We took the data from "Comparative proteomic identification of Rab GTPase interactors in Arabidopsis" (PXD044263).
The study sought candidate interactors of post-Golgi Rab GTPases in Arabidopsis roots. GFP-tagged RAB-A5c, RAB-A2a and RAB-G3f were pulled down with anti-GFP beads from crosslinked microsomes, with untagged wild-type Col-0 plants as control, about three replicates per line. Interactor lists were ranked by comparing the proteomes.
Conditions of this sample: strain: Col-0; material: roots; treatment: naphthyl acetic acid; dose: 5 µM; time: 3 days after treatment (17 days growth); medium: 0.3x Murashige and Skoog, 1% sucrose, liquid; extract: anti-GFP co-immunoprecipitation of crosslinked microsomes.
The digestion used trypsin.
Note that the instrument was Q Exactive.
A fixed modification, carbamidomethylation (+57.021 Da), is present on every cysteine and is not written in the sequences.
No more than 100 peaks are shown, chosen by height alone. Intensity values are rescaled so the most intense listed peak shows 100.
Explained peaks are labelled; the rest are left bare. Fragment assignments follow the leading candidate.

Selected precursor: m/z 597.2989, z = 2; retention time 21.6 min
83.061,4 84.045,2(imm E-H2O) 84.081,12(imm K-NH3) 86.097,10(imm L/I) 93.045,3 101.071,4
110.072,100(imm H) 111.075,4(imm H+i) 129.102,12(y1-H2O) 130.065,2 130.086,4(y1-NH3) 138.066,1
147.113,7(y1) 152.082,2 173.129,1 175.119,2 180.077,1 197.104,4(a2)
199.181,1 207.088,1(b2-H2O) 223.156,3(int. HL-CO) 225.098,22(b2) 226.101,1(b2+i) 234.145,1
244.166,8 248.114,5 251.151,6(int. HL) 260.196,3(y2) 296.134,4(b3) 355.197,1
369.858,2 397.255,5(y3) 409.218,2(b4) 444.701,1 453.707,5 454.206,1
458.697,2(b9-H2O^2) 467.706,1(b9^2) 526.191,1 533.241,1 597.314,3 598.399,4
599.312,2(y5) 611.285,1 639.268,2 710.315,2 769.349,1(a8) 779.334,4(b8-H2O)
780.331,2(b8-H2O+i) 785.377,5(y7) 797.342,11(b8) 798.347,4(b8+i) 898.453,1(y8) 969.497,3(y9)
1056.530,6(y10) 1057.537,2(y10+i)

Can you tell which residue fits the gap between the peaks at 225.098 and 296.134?
The peaks are 71.036 apart, matching alanine (A) with residue mass 71.037.

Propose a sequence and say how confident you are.
1) HSAIGESDHLK (99%)

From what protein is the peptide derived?
Protein SHOOT GRAVITROPISM 6 (SGR6, F4IP13), residues 448 to 458 (not unique: other genes encoding it, 2).